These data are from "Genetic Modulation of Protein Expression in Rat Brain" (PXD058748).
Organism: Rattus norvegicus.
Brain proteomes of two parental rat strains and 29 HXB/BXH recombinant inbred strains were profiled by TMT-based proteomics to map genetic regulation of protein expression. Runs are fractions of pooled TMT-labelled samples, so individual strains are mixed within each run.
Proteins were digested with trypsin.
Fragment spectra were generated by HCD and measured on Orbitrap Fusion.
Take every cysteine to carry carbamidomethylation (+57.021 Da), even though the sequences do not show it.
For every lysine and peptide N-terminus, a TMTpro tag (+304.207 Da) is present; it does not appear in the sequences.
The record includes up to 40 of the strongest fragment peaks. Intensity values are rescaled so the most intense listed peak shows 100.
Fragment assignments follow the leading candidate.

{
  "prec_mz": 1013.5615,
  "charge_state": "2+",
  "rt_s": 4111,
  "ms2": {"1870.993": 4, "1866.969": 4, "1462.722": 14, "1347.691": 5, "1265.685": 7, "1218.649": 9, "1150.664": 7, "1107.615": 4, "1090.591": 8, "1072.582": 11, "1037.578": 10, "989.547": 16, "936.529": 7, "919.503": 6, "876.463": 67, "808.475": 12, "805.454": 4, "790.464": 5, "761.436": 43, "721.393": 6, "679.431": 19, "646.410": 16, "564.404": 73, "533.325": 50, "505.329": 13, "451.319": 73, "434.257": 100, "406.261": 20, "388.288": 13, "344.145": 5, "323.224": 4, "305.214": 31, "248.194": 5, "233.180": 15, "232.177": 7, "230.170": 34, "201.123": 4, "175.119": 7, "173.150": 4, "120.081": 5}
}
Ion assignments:
m/z 305.214: whole tag
m/z 344.145: internal-LDD
m/z 406.261: a1+
m/z 434.257: b1+
m/z 451.319: y1+
m/z 505.329: a2+
m/z 533.325: b2+
m/z 564.404: y2+
m/z 646.410: b3+
m/z 679.431: y3+
m/z 761.436: b4+
m/z 790.464: y4-H2O+
m/z 808.475: y4+
m/z 876.463: b5+
m/z 919.503: y5-NH3+
m/z 936.529: y5+
m/z 989.547: b6+
m/z 1037.578: y6+
m/z 1072.582: b7-H2O+
m/z 1090.591: b7+
m/z 1150.664: y7+
m/z 1218.649: b8+
m/z 1265.685: y8+
m/z 1347.691: b9+
m/z 1462.722: b10+
Proposed peptide: EVLDDLTQEDLK, 0.99
Modified residues: only the fixed ones | Calculated monoisotopic mass: 2025.1127 Da | Cleavages seen: 11 of 11 | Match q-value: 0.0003 | Protein match: E3 ubiquitin-protein ligase listerin (Ltn1, F1M9Q3) | Taxon: Rattus norvegicus | Measured neutral mass: 2025.108 Da | Order taken from the database: none